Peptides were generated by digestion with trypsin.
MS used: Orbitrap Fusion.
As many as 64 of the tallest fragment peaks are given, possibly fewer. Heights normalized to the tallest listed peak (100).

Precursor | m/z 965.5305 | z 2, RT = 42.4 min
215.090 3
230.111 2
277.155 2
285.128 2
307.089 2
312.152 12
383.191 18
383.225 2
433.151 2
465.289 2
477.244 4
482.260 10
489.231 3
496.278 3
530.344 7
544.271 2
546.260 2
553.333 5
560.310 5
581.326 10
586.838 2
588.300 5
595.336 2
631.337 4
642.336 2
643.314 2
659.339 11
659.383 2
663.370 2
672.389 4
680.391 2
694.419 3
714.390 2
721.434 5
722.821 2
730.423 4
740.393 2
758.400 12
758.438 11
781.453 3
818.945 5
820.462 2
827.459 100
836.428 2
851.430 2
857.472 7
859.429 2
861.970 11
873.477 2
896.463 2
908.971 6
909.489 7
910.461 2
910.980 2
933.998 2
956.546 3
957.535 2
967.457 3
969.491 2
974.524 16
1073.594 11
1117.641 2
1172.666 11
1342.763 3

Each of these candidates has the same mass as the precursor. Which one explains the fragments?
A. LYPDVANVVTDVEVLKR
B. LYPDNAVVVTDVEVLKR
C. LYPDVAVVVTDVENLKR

Final answer: C, LYPDVAVVVTDVENLKR. Matched ions (b and y): 7 for A, 4 for B and 18 for C.

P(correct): 0.99
Peak annotations: {"y15^2": 827.459, "int(PDVA)": 383.191, "y8": 974.524, "b7": 758.400, "int(PDV)": 312.152, "y10": 1172.666, "y9": 1073.594, "y6": 758.438, "b6": 659.339, "int(PDVAVV)": 581.326, "int(PDVAV)": 482.260, "b8": 857.472, "y4": 530.344, "a5": 560.310, "b5": 588.300, "y15-NH3^2": 818.945, "y13^2": 721.434, "b4": 489.231, "b9": 956.546, "y12": 1342.763, "y10^2": 586.838, "y7": 873.477, "b7-H2O": 740.393, "b2": 277.155, "y12-NH3^2": 663.370, "y5": 659.383}